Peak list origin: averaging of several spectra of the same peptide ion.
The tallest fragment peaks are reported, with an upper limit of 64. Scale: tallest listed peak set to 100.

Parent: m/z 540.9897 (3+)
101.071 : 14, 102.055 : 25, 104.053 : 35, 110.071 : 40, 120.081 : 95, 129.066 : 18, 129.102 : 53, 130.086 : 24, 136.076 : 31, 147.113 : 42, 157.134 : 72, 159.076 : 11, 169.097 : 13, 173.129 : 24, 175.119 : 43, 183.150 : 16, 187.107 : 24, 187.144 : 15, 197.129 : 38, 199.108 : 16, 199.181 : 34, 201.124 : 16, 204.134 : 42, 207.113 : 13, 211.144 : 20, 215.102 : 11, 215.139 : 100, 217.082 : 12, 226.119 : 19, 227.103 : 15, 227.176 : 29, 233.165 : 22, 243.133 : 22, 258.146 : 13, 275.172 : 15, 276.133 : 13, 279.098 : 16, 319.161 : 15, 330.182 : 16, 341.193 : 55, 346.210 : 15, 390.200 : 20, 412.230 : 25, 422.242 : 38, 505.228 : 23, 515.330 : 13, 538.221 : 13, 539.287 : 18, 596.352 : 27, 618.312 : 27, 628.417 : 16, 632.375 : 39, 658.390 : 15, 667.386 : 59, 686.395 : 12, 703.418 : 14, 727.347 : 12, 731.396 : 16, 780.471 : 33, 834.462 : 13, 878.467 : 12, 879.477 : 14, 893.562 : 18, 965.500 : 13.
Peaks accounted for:
147.113: y1
204.134: y2
341.193: y3
412.230: y4
596.352: y6
667.386: y7
780.471: y8
893.562: y9
187.107: b2
129.102: y1-18
130.086: y1-17
169.097: b2-18
632.375: b13-17^2
110.071: imm(H)
Putative peptide: SVSNRALLLAALAHGK
Match probability: 0.99
Chemical formula: C71H125N23O20; Calculated mass: 1619.9471 Da; Matched intensity: 30%; Backbone bonds with an ion: 9 of 15; Species: Escherichia coli; Order taken from the database: S1-V2, S3-L7, A11-L12

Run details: The sample analysed here came from Escherichia coli. Fragmentation was done with HCD.